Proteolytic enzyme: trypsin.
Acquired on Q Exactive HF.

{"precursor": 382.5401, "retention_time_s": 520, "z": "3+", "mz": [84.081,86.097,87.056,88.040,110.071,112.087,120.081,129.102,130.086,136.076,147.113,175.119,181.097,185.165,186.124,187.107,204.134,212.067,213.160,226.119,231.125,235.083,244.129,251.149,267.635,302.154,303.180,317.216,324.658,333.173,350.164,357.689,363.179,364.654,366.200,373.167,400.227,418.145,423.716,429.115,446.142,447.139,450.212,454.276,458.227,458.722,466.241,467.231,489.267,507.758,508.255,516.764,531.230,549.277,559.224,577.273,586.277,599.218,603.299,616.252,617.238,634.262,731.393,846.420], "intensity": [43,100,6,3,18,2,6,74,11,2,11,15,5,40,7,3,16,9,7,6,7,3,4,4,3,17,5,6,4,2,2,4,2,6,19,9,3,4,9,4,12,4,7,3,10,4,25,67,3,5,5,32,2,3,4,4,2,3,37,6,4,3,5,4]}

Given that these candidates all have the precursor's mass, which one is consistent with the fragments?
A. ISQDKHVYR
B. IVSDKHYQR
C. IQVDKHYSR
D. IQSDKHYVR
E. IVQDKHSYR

B = IVSDKHYQR.

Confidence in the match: near certain, 99%
Labelled peaks: 175.119 (y_1), 303.180 (y_2), 466.241 (y_3), 603.299 (y_4), 302.154 (y_4²⁺), 731.393 (y_5), 366.200 (y_5²⁺), 846.420 (y_6), 423.716 (y_6²⁺), 467.231 (y_7²⁺), 516.764 (y_8²⁺), 213.160 (b_2), 586.277 (y_4-NH3), 357.689 (y_5-NH3²⁺), 458.227 (y_7-H2O²⁺), 458.722 (y_7-NH3²⁺), 507.758 (y_8-H2O²⁺), 508.255 (y_8-NH3²⁺), 185.165 (a_2), 187.107 (int. VS), 244.129 (int. DK), 84.081 (immonium K-NH3), 86.097 (immonium L/I), 88.040 (immonium D), 110.071 (immonium H), 112.087 (immonium R-NH3), 136.076 (immonium Y)